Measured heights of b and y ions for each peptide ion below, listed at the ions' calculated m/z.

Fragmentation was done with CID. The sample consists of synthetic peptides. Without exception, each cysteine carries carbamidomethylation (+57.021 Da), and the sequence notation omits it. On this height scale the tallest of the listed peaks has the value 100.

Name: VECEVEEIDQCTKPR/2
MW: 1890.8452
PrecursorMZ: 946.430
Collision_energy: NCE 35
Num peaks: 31
272.1717 8 y2
389.1489 17 b3
400.2667 9 y3
501.3144 11 y4
518.1915 12 b4
573.7822 2 y9++
617.2599 13 b5
638.3035 3 y10++
661.3450 21 y5
687.8377 11 y11++
746.3026 13 b6
752.3590 5 y12++
789.4036 100 y6
832.3743 65 y13++
859.3740 3 b14++
875.3452 25 b7
896.8956 12 y14++
904.4305 78 y7
988.4292 22 b8
1017.5146 46 y8
1103.4562 18 b9
1146.5571 50 y9
1231.5148 5 b10
1275.5997 65 y10
1374.6682 21 y11
1391.5454 4 b11
1492.5930 3 b12
1503.7108 5 y12
1620.6880 7 b13
1663.7415 2 y13
1717.7407 1 b14

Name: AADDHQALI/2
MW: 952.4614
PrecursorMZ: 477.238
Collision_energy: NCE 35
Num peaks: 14
245.1860 13 y2
258.1085 2 b3
355.1486 4 b7++
373.1354 1 b4
406.2009 2 y7++
411.6907 74 b8++
441.7194 2 y8++
444.2816 1 y4
510.1943 2 b5
638.2529 3 b6
696.3675 1 y6
709.2900 30 b7
811.3945 10 y7
822.3741 100 b8

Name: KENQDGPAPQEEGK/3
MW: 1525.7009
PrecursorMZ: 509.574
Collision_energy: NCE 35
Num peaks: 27
204.1343 3 y2
333.1768 3 y3
336.6510 5 b6++
344.1690 94 y6++
372.1878 3 b3
385.1774 13 b7++
420.6960 36 b8++
428.2140 22 y8++
456.7247 12 y9++
462.2195 10 y4
469.2223 8 b9++
500.2463 30 b4
514.2382 3 y10++
533.2516 3 b10++
578.2675 4 y11++
590.2780 5 y5
597.7729 5 b11++
615.2733 5 b5
635.2889 5 y12++
662.2942 4 b12++
672.2947 13 b6
687.3308 100 y6
690.8049 5 b13++
699.8102 3 y13++
758.3679 5 y7
840.3846 17 b8
855.4207 4 y8

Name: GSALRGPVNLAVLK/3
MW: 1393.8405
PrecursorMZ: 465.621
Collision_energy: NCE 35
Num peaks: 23
145.0608 4 b2
216.0979 2 b3
260.1969 1 y2
320.1823 2 b7++
329.1819 4 b4
359.2653 3 y3
369.7165 9 b8++
426.7379 6 b9++
430.3024 12 y4
455.7896 9 y9++
483.2800 5 b10++
485.2831 4 b5
518.7985 2 b11++
533.8402 26 y10++
542.3045 1 b6
543.3865 7 y5
568.3328 1 b12++
590.3823 42 y11++
624.8748 2 b13++
625.9008 100 y12++
657.4294 17 y6
738.4257 3 b8
756.4978 2 y7

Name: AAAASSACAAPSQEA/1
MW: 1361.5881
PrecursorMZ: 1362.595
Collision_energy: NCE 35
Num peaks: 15
459.2198 4 b6
530.2569 4 b7
531.2409 56 y5
602.2780 13 y6
690.2875 18 b8
761.3246 26 b9
832.3618 100 b10
833.3458 30 y8
904.3829 10 y9
1016.4466 6 b12
1078.4470 13 y11
1144.5051 26 b13
1149.4841 14 y12
1220.5212 14 y13
1273.5477 65 b14

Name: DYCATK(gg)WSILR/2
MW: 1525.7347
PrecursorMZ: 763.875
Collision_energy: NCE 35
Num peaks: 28
279.0975 4 b2
288.2030 19 y2
337.7029 1 y5++
401.2871 21 y3
427.1791 1 b6++
439.1282 23 b3
458.7718 3 y6++
488.3191 70 y4
509.2956 2 y7++
510.1653 14 b4
520.2188 3 b7++
544.8142 4 y8++
563.7347 4 b8++
611.2130 15 b5
620.2768 2 b9++
624.8295 96 y9++
674.3984 100 y5
676.8188 4 b10++
706.3612 29 y10++
853.3509 25 b6
916.5363 46 y6
1017.5840 55 y7
1039.4302 22 b7
1088.6211 46 y8
1126.4623 11 b8
1239.5463 14 b9
1248.6517 10 y9
1352.6304 21 b10

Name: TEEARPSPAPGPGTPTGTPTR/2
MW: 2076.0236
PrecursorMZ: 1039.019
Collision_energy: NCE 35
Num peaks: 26
373.2194 3 y3
431.1772 1 b4
531.2885 1 y5
569.7962 3 y12++
587.2784 12 b5
729.3890 11 y7
745.8835 3 y16++
771.3632 3 b7
823.9341 3 y17++
830.4366 1 y8
859.4526 100 y18++
887.4581 3 y9
923.9739 45 y19++
939.4531 12 b9
984.5109 7 y10
988.4952 1 y20++
1093.5272 5 b11
1138.5851 26 y12
1247.6014 3 b13
1306.6750 11 y14
1348.6492 7 b14
1393.7070 1 y15
1490.7598 32 y16
1546.7496 1 b16
1704.8187 4 b18
1902.9192 3 b20

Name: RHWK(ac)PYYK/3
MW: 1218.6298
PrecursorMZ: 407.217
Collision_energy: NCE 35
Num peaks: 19
147.1128 10 y1
240.6269 6 b3++
285.6497 30 y4++
294.1673 44 b2
310.1761 9 y2
325.6797 78 b4++
370.7025 5 y5++
374.2061 4 b5++
455.7378 26 b6++
463.7422 60 y6++
473.2395 5 y3
480.2466 13 b3
532.2716 3 y7++
537.2694 9 b7++
570.2922 100 y4
650.3521 21 b4
740.3978 9 y5
910.4683 3 b6
926.4771 3 y6

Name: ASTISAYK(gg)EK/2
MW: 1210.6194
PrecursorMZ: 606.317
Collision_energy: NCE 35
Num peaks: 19
260.1241 3 b3
276.1554 6 y2
373.2082 9 b4
420.2165 2 y6++
460.2402 6 b5
476.7585 13 y7++
518.2933 96 y3
527.2824 23 y8++
531.2773 8 b6
533.2642 2 b9++
570.7984 7 y9++
681.3566 41 y4
694.3406 3 b7
752.3937 37 y5
839.4258 100 y6
936.4785 10 b8
952.5098 15 y7
1053.5575 3 y8
1065.5211 11 b9